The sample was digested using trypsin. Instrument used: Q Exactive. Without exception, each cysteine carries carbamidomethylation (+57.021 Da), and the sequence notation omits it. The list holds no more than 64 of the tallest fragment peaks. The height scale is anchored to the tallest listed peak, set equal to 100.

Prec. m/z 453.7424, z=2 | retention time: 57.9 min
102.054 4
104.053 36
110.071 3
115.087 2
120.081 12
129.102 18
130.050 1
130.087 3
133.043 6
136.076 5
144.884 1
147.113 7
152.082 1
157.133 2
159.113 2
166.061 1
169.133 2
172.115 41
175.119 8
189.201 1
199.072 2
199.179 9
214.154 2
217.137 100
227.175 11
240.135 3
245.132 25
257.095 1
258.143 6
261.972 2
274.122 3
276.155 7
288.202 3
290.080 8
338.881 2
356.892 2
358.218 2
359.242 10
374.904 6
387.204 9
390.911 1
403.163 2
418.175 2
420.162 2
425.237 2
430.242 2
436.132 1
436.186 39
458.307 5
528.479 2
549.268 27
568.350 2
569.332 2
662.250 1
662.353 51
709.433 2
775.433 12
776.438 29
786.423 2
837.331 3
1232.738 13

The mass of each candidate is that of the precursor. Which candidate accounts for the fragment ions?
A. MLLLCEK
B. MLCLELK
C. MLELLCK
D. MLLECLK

Option A: MLLLCEK. Matches (b and y ions) = 8 for A, 4 for B, 4 for C and 6 for D.

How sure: 0.99
Labelled peaks:
147.11 → y1
276.16 → y2
436.19 → y3
549.27 → y4
662.35 → y5
775.43 → y6
245.13 → b2
358.22 → b3
129.10 → y1-H2O
130.09 → y1-NH3
258.14 → y2-H2O
418.18 → y3-H2O
217.14 → a2
199.18 → LL-CO internal
227.18 → LL internal
274.12 → LC internal
290.08 → CE internal
387.20 → LLC internal
403.16 → LCE internal
102.05 → imm(E)
104.05 → imm(M)
133.04 → imm(C(cam))